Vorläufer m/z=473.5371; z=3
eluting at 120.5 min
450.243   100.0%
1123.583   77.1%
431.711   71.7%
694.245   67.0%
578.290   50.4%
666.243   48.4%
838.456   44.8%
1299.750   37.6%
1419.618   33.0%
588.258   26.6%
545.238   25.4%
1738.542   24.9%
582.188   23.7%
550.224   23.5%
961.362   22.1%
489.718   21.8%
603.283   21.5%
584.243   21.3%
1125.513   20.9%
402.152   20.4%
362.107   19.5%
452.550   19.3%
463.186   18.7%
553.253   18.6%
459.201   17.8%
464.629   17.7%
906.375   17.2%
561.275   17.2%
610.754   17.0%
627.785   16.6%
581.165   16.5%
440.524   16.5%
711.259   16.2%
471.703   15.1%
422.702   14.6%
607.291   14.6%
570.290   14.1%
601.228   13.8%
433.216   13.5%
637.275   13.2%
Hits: no reliable match
Precursor neutral mass: 1417.589 Da

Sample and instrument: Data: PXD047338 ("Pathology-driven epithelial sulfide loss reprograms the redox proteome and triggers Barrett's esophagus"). The sample analysed here came from Homo sapiens. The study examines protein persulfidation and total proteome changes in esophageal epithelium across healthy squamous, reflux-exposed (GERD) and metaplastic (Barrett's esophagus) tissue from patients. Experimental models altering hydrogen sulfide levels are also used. Sample conditions: material: esophageal biopsy. The proteins underwent trypsin digestion. The spectra were recorded on timsTOF Pro 2.